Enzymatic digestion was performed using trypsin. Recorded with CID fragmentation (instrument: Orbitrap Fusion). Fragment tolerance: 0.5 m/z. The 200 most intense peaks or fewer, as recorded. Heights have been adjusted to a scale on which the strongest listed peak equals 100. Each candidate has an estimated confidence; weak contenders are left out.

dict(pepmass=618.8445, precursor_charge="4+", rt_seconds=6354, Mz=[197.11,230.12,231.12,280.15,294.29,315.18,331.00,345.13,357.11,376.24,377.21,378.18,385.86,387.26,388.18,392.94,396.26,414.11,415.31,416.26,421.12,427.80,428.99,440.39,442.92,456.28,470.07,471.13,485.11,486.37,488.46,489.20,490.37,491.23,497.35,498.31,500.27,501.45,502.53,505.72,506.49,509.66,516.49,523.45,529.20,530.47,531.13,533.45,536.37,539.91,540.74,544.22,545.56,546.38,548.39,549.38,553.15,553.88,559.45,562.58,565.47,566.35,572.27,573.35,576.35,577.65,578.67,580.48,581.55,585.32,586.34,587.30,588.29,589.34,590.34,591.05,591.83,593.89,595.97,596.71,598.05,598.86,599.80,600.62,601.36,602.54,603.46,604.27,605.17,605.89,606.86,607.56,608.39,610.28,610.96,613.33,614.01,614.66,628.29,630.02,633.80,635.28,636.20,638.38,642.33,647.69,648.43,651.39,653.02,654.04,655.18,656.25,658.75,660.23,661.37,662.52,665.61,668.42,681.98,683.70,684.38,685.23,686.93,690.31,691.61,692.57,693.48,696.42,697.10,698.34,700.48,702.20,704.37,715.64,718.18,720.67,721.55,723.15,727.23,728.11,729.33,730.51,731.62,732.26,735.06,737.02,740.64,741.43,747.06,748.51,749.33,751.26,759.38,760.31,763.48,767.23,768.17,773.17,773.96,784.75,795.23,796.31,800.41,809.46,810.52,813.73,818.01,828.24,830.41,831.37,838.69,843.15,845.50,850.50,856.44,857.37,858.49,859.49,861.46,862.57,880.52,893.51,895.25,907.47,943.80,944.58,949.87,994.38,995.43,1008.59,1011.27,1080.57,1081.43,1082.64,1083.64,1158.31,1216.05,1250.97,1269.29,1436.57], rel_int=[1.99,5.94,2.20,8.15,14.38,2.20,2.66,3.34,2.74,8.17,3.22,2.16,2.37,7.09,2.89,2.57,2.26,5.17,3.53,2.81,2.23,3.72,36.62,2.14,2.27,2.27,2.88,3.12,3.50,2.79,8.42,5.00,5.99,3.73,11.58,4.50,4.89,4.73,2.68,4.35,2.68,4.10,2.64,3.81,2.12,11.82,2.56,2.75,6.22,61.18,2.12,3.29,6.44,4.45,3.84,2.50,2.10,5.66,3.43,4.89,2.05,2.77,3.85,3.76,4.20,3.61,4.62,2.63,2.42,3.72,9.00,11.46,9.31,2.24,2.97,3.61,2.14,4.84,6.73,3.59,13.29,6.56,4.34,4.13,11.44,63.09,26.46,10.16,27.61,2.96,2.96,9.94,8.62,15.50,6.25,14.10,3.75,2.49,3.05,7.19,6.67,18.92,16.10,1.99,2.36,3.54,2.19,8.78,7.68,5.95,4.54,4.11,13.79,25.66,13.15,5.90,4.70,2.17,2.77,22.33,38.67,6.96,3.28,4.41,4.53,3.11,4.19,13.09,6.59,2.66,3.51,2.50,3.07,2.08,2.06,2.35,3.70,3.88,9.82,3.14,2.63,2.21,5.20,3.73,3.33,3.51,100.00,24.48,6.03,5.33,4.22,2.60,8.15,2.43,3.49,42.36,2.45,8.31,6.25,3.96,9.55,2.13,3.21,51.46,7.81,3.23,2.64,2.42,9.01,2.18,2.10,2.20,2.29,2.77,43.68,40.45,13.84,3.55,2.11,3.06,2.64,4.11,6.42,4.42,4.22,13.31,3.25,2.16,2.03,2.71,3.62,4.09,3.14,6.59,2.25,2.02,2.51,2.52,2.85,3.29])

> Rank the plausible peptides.
1. (+229.16)-K(+229.16)PVAFSDYIHPVC(+57.02)LPDR	very high, 99%

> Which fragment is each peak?
b1^2+ = 294.29; y7^2+ = 428.99; y8^2+ = 497.35; y4 = 500.27; b10^3+ = 539.91; b1 = 587.30; b7^2+ = 602.54; b12^3+ = 605.17; y10^2+ = 635.28; y5 = 660.23; y5 M+1 = 661.37; b8^2+ or y11-H2O^2+ = 683.70; b2 = 684.38; b2 M+1 = 685.23; b9^2+ = 740.64; y6 = 759.38; y6 M+1 = 760.31; b16^3+ = 767.23; b10^2+ = 809.46; y7 = 856.44

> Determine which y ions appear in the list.
y4, y5, y6, y7, y8 and y10.